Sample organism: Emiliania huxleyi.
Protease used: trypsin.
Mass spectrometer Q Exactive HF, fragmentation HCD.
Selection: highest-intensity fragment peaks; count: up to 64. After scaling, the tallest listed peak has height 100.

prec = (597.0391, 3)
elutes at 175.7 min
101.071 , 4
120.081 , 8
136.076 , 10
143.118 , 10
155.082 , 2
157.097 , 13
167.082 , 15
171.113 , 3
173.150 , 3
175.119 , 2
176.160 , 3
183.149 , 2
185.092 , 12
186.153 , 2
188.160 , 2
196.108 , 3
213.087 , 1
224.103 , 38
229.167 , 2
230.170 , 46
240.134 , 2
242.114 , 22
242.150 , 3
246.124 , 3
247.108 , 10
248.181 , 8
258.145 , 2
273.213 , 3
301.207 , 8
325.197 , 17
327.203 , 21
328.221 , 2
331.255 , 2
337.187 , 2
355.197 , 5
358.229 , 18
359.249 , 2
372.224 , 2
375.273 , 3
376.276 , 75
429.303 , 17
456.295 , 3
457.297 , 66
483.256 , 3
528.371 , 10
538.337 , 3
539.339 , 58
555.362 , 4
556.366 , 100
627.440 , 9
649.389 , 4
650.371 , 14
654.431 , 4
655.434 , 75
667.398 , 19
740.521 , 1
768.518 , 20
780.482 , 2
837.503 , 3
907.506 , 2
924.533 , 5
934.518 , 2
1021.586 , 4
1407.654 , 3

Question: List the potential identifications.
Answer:
#1 (+229.16)-AGVVVLPSGLQYK(+229.16) [0.99]

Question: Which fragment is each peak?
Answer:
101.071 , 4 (immonium Q)
120.081 , 8 (unknown)
136.076 , 10 (immonium Y)
143.118 , 10 (internal-GL-CO)
155.082 , 2 (unknown)
157.097 , 13 (internal-GV)
167.082 , 15 (internal-PS-H2O)
171.113 , 3 (internal-GL)
173.150 , 3 (unknown)
175.119 , 2 (unknown)
176.160 , 3 (unknown)
183.149 , 2 (unknown)
185.092 , 12 (internal-PS)
186.153 , 2 (unknown)
188.160 , 2 (unknown)
196.108 , 3 (unknown)
213.087 , 1 (unknown)
224.103 , 38 (internal-PSG-H2O)
229.167 , 2 (unknown)
230.170 , 46 (cleaved tag)
240.134 , 2 (internal-SGL-H2O)
242.114 , 22 (internal-PSG)
242.150 , 3 (internal-LQ)
246.124 , 3 (unknown)
247.108 , 10 (unknown)
248.181 , 8 (unknown)
258.145 , 2 (internal-SGL)
273.213 , 3 (a_1)
301.207 , 8 (b_1)
325.197 , 17 (unknown)
327.203 , 21 (unknown)
328.221 , 2 (unknown)
331.255 , 2 (unknown)
337.187 , 2 (unknown)
355.197 , 5 (internal-LPSG)
358.229 , 18 (b_2)
359.249 , 2 (y_1-NH3)
372.224 , 2 (unknown)
375.273 , 3 (unknown)
376.276 , 75 (y_1)
429.303 , 17 (a_3)
456.295 , 3 (unknown)
457.297 , 66 (b_3)
483.256 , 3 (internal-PSGLQ)
528.371 , 10 (a_4)
538.337 , 3 (unknown)
539.339 , 58 (y_2)
555.362 , 4 (unknown)
556.366 , 100 (b_4)
627.440 , 9 (a_5)
649.389 , 4 (y_3-H2O)
650.371 , 14 (y_3-NH3)
654.431 , 4 (unknown)
655.434 , 75 (b_5)
667.398 , 19 (y_3)
740.521 , 1 (a_6)
768.518 , 20 (b_6)
780.482 , 2 (y_4)
837.503 , 3 (y_5)
907.506 , 2 (y_6-NH3)
924.533 , 5 (y_6)
934.518 , 2 (unknown)
1021.586 , 4 (y_7)
1407.654 , 3 (unknown)